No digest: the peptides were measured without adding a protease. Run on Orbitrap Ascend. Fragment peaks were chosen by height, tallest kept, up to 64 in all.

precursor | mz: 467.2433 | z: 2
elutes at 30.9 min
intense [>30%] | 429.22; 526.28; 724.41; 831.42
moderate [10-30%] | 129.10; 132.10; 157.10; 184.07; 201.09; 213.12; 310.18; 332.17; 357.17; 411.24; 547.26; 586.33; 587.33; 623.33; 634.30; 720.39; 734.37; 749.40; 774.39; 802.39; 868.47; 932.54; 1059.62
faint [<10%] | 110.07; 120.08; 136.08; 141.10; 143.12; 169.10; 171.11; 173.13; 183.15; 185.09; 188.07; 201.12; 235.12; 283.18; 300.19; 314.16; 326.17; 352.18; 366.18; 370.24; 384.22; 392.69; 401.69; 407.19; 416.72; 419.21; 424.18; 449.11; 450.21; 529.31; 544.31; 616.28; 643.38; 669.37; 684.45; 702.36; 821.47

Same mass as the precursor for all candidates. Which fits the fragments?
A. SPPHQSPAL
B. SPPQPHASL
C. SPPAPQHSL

Select A (SPPHQSPAL). In terms of matched b and y ions, the counts are 10 for A, 5 for B and 5 for C.

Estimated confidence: 99%
Identified fragments: y1+ at 132.10, y3+ at 300.19, y7+ at 749.40, b2+ at 185.09, b4+ at 419.21, b5+ at 547.26, b6+ at 634.30, b7++ at 366.18, b8+ at 802.39, b8++ at 401.69, b6-H2O+ at 616.28, b7-H2O++ at 357.17, b8-H2O++ at 392.69, a2+ at 157.10, a8+ at 774.39, imm. H at 110.07